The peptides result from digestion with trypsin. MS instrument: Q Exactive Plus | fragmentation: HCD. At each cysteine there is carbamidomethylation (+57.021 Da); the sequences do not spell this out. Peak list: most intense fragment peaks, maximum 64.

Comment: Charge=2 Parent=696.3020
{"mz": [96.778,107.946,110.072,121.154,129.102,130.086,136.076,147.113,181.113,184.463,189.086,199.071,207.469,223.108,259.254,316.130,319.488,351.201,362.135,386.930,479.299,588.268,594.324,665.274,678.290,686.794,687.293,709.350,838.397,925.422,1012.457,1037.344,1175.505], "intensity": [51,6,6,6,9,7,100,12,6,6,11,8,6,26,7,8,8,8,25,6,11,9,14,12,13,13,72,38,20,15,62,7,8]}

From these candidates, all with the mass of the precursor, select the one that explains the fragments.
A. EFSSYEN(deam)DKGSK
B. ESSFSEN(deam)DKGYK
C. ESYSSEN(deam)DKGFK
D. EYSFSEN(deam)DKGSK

Candidate C. In terms of matched b and y ions, the counts are 1 for A, 3 for B, 10 for C and 2 for D.

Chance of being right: 99%
Matched peaks:
129.102  y1-H2O
130.086  y1-NH3
136.076  imm. Y
147.113  y1
189.086  a2
199.071  b2-H2O
351.201  y3
362.135  b3-H2O
479.299  y4
588.268  y10++
594.324  y5
687.293  p-H2O++
709.350  y6
838.397  y7
925.422  y8
1012.457  y9
1175.505  y10